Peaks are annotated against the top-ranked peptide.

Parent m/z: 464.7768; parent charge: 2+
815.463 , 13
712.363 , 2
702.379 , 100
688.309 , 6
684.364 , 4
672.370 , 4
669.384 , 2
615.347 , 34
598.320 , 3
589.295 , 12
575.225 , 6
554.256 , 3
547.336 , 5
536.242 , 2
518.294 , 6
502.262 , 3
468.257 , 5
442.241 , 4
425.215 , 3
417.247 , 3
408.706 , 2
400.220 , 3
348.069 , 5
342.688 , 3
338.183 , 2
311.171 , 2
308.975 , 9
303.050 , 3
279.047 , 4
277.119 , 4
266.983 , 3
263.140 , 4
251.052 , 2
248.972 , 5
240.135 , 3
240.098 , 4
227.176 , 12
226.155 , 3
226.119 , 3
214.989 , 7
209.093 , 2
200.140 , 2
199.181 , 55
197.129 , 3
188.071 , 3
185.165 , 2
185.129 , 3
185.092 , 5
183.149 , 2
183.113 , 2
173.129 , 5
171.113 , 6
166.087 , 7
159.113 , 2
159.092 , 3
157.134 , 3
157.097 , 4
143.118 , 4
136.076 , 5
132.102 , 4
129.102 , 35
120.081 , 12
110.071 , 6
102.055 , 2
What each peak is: 102.055 (imm. E); 132.102 (y1); 157.097 (internal-SP-CO); 185.092 (internal-SP); 199.181 (a2); 227.176 (b2); 342.688 (y6-H2O++); 400.220 (y3-NH3); 417.247 (y3); 442.241 (internal-SPTR); 518.294 (y4); 598.320 (y5-NH3); 615.347 (y5); 684.364 (y6-H2O); 702.379 (y6); 815.463 (y7)
Proposed sequence: ILSPTREL (prob. 85%); alternatively IISPTREL (prob. 15%)
The I/L forms fit the peaks equally well.
Molecular formula: C41H73N11O13; Calculated mass: 927.5389 Da; Residues the ladder does not order: R6-E7

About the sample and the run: Species of origin: Caenorhabditis elegans. Meiotic nuclei isolated from young adults; anti-HA immunoprecipitation of SYP-4::HA, SDS-PAGE, in-gel trypsin or chymotrypsin digestion; nanoLC C18 (HSS T3) coupled to Orbitrap Fusion Lumos, positive mode, data-dependent MS/MS; Mascot search with phospho (STY). Sample conditions: strain: syp-4::ha(ie29); gfp::cosa-1(meIs8); genotype: HA-tagged SYP-4, GFP-tagged COSA-1; material: meiotic nuclei from germline; time: young adult (48 hours after L1); medium: peptone-enriched nematode growth medium with E. coli OP50; treatment: bait: anti-HA antibody (SYP-4::HA); extract: anti-HA immunoprecipitation, in-gel digestion. Proteolytic enzyme: chymotrypsin.